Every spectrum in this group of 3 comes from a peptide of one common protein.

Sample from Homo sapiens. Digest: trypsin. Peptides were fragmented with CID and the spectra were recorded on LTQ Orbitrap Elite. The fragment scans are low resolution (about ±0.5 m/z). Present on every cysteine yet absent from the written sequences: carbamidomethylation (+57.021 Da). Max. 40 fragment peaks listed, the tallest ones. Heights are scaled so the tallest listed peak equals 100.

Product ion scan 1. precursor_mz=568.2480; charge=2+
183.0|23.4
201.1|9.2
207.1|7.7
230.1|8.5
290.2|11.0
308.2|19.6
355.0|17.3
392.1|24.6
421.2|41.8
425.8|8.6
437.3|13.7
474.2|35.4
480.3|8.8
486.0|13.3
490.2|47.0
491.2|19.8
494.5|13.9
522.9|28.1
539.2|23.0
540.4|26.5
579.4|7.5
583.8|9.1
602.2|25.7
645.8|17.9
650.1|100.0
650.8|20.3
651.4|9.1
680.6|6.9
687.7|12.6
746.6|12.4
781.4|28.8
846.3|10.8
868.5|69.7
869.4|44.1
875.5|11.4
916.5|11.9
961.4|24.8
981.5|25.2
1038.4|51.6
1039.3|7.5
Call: PGLSMCAEDR [very strong, 99%]
What each peak is: 290.2: y2; 490.2: y4; 650.1: y5; 781.4: y6; 868.5: y7; 981.5: y8; 1038.4: y9; 355.0: b4; 486.0: b5; 846.3: b8; 961.4: b9; 491.2: y4 isotope; 869.4: y7 isotope; 1039.3: y9 isotope

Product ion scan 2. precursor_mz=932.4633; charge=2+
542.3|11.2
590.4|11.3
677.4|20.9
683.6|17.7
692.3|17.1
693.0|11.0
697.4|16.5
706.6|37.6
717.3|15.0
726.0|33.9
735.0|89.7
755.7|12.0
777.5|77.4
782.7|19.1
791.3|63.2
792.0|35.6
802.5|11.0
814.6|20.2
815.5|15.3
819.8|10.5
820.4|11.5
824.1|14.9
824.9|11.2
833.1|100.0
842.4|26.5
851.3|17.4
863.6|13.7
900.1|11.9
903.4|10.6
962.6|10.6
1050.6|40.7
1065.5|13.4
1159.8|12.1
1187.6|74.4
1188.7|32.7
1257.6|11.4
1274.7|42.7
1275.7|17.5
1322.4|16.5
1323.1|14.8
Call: NLASRPYTFHSHGITY [very strong, 99%]
What each peak is: 590.4: y5; 677.4: y6; 814.6: y7; 542.3: b5; 802.5: b7; 903.4: b8; 1050.6: b9; 1187.6: b10; 1274.7: b11; 706.6: b12 2+; 735.0: b13 2+; 791.3: b14 2+; 1257.6: b11-NH3; 1188.7: b10 isotope; 1275.7: b11 isotope

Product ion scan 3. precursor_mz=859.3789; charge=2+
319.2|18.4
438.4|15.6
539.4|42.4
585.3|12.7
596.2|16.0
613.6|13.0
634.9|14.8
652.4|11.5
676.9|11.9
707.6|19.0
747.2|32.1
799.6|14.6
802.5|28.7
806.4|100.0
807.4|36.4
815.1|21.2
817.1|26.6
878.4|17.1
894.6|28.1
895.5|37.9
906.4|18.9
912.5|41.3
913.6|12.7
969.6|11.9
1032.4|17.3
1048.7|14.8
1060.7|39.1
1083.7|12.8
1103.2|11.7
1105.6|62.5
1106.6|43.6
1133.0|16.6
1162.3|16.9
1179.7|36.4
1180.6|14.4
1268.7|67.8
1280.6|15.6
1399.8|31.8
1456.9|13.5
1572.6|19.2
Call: NGFMYGNQPGLTMCK [very strong, 99%]
What each peak is: 438.4: y3; 539.4: y4; 806.4: y7; 1048.7: y9; 1105.6: y10; 1268.7: y11; 634.9: y11 2+; 1399.8: y12; 802.5: y14 2+; 319.2: b3; 613.6: b5; 912.5: b8; 1179.7: b11; 1280.6: b12; 596.2: b5-NH3; 894.6: b8-H2O; 895.5: b8-NH3; 585.3: a5; 652.4: y5 or b6-H2O; 807.4: y7 isotope; 913.6: b8 isotope; 1106.6: y10 isotope; 1180.6: b11 isotope

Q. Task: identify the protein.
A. Ceruloplasmin (CP, P00450).

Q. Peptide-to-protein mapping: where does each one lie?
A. NLASRPYTFHSHGITY (111-126), PGLSMCAEDR (271-280), NGFMYGNQPGLTMCK (624-638).

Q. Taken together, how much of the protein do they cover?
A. They cover 41 of 1065 residues (4%).